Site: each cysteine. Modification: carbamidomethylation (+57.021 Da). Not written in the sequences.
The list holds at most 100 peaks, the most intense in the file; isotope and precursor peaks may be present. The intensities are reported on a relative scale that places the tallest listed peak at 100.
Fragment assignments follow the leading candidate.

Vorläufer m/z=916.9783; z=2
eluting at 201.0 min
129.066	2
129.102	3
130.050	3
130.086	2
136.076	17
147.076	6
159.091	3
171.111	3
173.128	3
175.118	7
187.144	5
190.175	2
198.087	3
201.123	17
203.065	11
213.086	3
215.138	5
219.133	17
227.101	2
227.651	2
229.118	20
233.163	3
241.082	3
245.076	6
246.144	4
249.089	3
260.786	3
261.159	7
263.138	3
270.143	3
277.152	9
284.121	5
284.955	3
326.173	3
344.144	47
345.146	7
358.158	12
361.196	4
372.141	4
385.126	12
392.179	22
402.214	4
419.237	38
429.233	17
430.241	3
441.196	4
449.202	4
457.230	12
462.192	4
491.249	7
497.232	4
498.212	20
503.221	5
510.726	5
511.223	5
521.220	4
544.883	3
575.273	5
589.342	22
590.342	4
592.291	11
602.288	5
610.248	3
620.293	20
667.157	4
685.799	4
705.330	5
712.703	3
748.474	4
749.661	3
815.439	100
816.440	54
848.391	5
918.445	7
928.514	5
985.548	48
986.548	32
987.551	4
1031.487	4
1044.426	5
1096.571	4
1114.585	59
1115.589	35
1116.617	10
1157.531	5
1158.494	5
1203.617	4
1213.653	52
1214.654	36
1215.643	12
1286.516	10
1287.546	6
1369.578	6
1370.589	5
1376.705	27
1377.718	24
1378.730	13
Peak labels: 175.118 y1, 419.237 y3, 589.342 y5, 815.439 y7, 928.514 y8, 985.548 y9, 1114.585 y10, 1213.653 y11, 1376.705 y12, 229.118 b2, 344.144 b3, 457.230 b4, 620.293 b5, 848.391 b7, 402.214 y3-NH3, 1096.571 y10-H2O, 602.288 b5-H2O, 201.123 a2, 429.233 a4, 592.291 a5, 171.111 internal-GL, 227.101 internal-PE, 245.076 internal-ED, 263.138 internal-YV, 277.152 internal-LY, 284.121 internal-PEG, 358.158 internal-EDL, 392.179 internal-DLY, 449.202 internal-YVEG, 491.249 internal-DLYV, 521.220 internal-EDLY, 136.076 imm. Y, 345.146 b3 isotope, 590.342 y5 isotope, 816.440 y7 isotope, 986.548 y9 isotope, 987.551 y9 2nd isotope, 1115.589 y10 isotope, 1214.654 y11 isotope, 1377.718 y12 isotope, 1378.730 y12 2nd isotope
ID: VEDLYVEGLPEGIPFR (prob. 0.99)
Bonds covered: 11 of 15
From protein: General transcription factor II-I (GTF2I, P78347)
Observed mass: 1831.942 Da

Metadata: Sample source (organism): Homo sapiens. Recorded for this sample: strain: K562; treatment: none (nuclear proteome); extract: nuclear extract, FASP digest; method: label-free, UPS2 spike-in. Fragmented by HCD.